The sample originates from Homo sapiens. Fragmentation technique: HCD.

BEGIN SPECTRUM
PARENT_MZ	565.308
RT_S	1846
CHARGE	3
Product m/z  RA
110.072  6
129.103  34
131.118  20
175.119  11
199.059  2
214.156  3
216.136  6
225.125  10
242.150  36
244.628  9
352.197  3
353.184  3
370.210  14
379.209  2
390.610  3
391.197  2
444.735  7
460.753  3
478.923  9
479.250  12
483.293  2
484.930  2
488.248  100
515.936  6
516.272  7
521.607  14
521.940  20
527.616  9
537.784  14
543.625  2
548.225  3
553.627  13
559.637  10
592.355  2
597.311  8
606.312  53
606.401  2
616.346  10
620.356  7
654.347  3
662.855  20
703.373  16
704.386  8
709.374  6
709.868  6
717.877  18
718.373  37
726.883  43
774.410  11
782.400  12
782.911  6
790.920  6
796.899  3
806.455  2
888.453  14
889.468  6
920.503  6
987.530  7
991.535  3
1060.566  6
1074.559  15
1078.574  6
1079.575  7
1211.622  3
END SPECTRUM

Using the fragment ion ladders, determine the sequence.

Converting the precursor at m/z 565.308 (3+) to neutral mass gives 1692.902 Da.

y ions, from the C-terminus, starting at water plus a proton (19.018):
y1 175.119: +156.101 = R
y3 391.197: +216.078 = a gap consistent with D + T, or E + S
y4 488.248: +97.051 = P
y5 616.346: +128.098 = K
y6 703.373: +87.027 = S
y7 774.410: +71.037 = A
y8 888.453: +114.043 = N
y9 987.530: +99.077 = V
y10 1074.559: +87.029 = S
y11 1211.622: +137.063 = H
Last y ion to MH+: 482.29 = an unresolved gap

b ladder from the N-terminus, baseline proton = 1.007:
b2 242.150: +241.143 = a gap consistent with L/I + Q
b3 370.210: +128.060 = Q
b4 483.293: +113.083 = L/I
b5 620.356: +137.063 = H
b(n) 806.455: +186.099 = a gap consistent with W, or S + V
b(n) 920.503: +114.048 = N
b(n) 991.535: +71.032 = A
b(n) 1078.574: +87.039 = S

Result: {241.143}QLHSVNASKP{216.078}R, incomplete where a mass is shown. L is written for L/I.

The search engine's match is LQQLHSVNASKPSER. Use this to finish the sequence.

241.143: LQ, 241.143 by calculation
216.078: SE, 216.075 by calculation
The whole peptide comes to 1692.891 Da, against 1692.902 measured.

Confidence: 99%
Peaks accounted for: 110.072 is immonium H; 175.119 is y1; 214.156 is a2; 216.136 is internal-SK; 225.125 is b2-NH3; 242.150 is b2; 244.628 is y4 2+; 352.197 is y6 2+; 353.184 is b3-NH3; 370.210 is b3; 379.209 is internal-QLH; 391.197 is y3; 444.735 is y8 2+; 460.753 is b8 2+; 483.293 is b4; 484.930 is y13 3+; 488.248 is y4; 537.784 is y10 2+; 559.637 is prec-NH3 3+; 592.355 is a5; 597.311 is y11-H2O 2+; 606.312 is y11 2+; 616.346 is y5; 620.356 is b5; 654.347 is y12-NH3 2+; 662.855 is y12 2+; 703.373 is y6; 717.877 is y13-H2O 2+; 718.373 is y13-NH3 2+; 726.883 is y13 2+; 774.410 is y7; 782.400 is y14-NH3 2+; 790.920 is y14 2+; 806.455 is b7; 888.453 is y8; 920.503 is b8; 987.530 is y9; 991.535 is b9; 1060.566 is b10-H2O; 1074.559 is y10; 1078.574 is b10; 1079.575 is b10 iso1; 1211.622 is y11